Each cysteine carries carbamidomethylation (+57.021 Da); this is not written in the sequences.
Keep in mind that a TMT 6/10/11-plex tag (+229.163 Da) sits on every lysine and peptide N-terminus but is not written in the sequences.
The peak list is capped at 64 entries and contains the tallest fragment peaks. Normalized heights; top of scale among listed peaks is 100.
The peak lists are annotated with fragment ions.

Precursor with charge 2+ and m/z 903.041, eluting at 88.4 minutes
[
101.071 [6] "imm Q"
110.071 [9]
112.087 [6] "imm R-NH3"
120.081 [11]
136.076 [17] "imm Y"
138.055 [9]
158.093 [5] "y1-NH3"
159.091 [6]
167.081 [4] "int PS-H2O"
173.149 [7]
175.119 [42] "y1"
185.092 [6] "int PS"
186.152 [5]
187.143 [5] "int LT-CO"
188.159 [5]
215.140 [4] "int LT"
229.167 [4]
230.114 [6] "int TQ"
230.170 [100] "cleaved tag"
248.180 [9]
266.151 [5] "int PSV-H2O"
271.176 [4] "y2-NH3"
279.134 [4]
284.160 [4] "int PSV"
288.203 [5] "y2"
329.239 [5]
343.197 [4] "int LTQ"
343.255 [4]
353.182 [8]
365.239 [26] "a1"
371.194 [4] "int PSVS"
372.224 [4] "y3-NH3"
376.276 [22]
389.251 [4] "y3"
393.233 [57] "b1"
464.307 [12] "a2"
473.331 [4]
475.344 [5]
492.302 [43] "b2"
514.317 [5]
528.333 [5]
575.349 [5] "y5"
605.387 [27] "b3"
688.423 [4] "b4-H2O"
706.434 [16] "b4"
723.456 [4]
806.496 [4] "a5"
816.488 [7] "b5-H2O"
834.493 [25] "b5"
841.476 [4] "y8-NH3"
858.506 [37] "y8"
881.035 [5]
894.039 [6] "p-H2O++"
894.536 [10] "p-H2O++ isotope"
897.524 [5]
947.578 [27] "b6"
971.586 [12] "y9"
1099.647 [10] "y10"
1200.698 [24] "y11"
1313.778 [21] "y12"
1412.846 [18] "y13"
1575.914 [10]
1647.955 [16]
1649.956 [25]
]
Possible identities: {"YVLTQLPSVSVTLR": "99%"}
PTMs: only the fixed ones | Molecular formula: C80[13C]4H142N19[15N]O23 | Monoisotopic mass: 1804.0661 Da | Share of listed intensity explained: 77% | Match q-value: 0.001 | Neutral mass: 1804.067 Da | Cleavage: one end was not made by the enzyme

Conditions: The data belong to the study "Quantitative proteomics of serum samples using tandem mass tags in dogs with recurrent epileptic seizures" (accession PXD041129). Material from Canis lupus was analysed. Recorded for this sample: material: serum. Enzymatic digestion was performed using trypsin. Measurements were performed with Q Exactive as the instrument.